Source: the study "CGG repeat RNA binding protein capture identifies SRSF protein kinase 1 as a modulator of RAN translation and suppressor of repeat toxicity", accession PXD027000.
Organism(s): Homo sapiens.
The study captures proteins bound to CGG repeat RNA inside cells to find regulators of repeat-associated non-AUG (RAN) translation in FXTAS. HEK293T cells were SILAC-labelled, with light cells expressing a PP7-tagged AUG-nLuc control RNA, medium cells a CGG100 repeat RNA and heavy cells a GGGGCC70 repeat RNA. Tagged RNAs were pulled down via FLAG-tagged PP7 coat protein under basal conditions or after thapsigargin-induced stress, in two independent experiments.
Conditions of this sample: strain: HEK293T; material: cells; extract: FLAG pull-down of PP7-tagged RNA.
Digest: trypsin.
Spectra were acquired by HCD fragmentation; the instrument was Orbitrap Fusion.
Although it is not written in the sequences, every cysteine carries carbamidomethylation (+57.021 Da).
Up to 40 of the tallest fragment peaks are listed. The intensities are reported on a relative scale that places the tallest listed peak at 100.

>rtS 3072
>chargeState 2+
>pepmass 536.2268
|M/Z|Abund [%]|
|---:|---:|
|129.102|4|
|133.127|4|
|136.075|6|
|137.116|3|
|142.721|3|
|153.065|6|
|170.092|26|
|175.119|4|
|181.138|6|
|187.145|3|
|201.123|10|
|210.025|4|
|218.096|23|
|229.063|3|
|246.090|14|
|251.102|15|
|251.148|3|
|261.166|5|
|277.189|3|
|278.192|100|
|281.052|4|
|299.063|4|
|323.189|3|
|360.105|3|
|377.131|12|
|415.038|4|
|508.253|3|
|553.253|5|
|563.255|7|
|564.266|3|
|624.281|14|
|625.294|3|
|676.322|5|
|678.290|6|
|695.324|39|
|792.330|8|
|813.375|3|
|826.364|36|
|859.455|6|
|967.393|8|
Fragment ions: 181.138 is y1 +R[+6.0201], 278.192 is y2 +P, 553.253 is y4 +CD, 624.281 is y5 +A, 695.324 is y6 +A, 826.364 is y7 +M, 246.090 is b2 +NM, 377.131 is b3 +M, 261.166 is y2-17, 678.290 is y6-17, 229.063 is b2-17, 360.105 is b3-17, 218.096 is a2
Top hit: NMMAACDPR[+6.0201]
Reliability: confident, 99%
Mods: a heavy SILAC label on R9; Elemental formula: C34[13C]6H68N14O14S3; Share of listed intensity explained: 63%; Backbone bonds with an ion: 6 of 8; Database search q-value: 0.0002; Measured neutral mass: 1070.439 Da; Order taken from the database: N1-M2, C6-D7